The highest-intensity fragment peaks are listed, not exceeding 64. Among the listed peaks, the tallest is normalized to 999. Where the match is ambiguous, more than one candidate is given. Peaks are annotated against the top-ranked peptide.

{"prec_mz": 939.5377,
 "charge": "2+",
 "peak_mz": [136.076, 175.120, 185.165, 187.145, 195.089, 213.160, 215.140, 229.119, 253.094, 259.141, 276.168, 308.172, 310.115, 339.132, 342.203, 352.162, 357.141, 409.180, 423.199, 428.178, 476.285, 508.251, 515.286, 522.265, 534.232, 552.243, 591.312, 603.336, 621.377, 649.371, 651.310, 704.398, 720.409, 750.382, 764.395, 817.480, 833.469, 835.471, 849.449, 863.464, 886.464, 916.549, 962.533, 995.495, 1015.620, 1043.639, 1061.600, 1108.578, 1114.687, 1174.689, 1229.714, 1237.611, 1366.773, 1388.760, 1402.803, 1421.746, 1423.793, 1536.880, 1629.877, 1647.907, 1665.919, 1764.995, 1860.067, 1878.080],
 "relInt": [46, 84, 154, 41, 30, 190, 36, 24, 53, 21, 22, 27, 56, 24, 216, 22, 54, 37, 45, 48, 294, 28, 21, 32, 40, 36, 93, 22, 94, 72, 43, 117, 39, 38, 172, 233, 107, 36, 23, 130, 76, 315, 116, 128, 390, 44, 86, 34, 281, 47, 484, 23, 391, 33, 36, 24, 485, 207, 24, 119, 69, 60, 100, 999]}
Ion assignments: 175.12 is y_1 +R, 276.17 is y_2 +T, 476.29 is y_4 +SI, 591.31 is y_5 +D, 704.40 is y_6 +L, 817.48 is y_7 +L, 916.55 is y_8 +V, 1015.62 is y_9 +V, 1114.69 is y_10 +V, 1229.71 is y_11 +D, 1366.77 is y_12 +H, 1423.79 is y_13 +G, 1536.88 is y_14 +L, 1665.92 is y_15 +E, 833.47 is y_15^2, 1765.00 is y_16 +V, 213.16 is b_2 +LV, 342.20 is b_3 +E, 649.37 is b_6 +LGH, 764.40 is b_7 +D, 863.46 is b_8 +V, 962.53 is b_9 +V, 1061.60 is b_10 +V, 1174.69 is b_11 +L, 1402.80 is b_13 +LD, 259.14 is y_2-NH3, 1647.91 is y_15-H2O, 185.17 is a_2, 621.38 is a_6, 835.47 is a_8, 1878.08 is precursor, 187.15 is int IT-CO, 195.09 is int GH, 215.14 is int IT, 229.12 is int VE, 253.09 is int HD, 308.17 is int LGH, 310.12 is int GHD, 352.16 is int HDV, 423.20 is int LGHD
Best hit: LVELGHDVVVLLDSITR [0.99]
Formula: C84H144N22O26
Calculated monoisotopic mass: 1877.0622 Da
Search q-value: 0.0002
Precursor neutral mass: 1877.061 Da
Order not fixed by the main ion series: S14-I15

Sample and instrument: Organism(s): Streptomyces rimosus subsp. rimosus. The peptides come from proteins digested with trypsin. The data come from Q Exactive HF. Multiply charged fragments may be listed at their singly charged m/z, since the data were charge-deconvoluted.